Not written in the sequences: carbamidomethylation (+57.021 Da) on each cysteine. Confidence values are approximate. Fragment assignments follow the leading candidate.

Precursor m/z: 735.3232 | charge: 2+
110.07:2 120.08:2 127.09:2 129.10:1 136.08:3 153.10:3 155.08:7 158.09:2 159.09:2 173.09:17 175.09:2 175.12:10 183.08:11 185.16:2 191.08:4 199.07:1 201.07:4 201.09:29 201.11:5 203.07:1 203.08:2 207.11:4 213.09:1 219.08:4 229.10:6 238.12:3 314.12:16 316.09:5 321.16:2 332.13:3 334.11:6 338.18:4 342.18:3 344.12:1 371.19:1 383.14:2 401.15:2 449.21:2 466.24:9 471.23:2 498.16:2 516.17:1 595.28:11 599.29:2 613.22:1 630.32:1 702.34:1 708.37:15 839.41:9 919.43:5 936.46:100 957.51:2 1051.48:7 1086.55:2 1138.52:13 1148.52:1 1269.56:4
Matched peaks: 175.12 -> y1 | 338.18 -> y2 | 466.24 -> y3 | 595.28 -> y4 | 708.37 -> y5 | 839.41 -> y6 | 936.46 -> y7 | 1051.48 -> y8 | 1138.52 -> y9 | 1269.56 -> y10 | 201.09 -> b2 | 332.13 -> b3 | 158.09 -> y1-17 | 321.16 -> y2-17 | 449.21 -> y3-17 | 919.43 -> y7-17 | 183.08 -> b2-18 | 314.12 -> b3-18 | 401.15 -> b4-18 | 516.17 -> b5-18 | 613.22 -> b6-18 | 173.09 -> a2 | 175.09 -> int AM-28 | 191.08 -> int MS-28 | 201.07 -> int MS-18 | 201.11 -> int PM-28 | 203.07 -> int SD | 203.08 -> int AM | 213.09 -> int DP | 219.08 -> int MS | 229.10 -> int PM | 316.09 -> int MSD-18 | 334.11 -> int MSD | 342.18 -> int PML | 344.12 -> int DPM | 371.19 -> int LEQ | 471.23 -> int PMLE | 599.29 -> int PMLEQ | 136.08 -> immonium Y
Likeliest peptide: EAMSDPMLEQYR (confidence 99%)
PTMs: none
Calculated mass: 1468.6327 Da
Explained intensity: 89%
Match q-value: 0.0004
Measured neutral mass: 1468.632 Da

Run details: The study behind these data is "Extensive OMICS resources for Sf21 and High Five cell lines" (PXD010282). The study covers Spodoptera frugiperda and Trichoplusia ni. Conditions of this sample: strain: Sf21; material: cells; extract: tryptic peptides, high pH reversed-phase prefractionated; method: MaxQuant Andromeda peak list, HCD FTMS. Digestion protease: trypsin. Charge deconvolution was applied to those fragments whose charge was readable.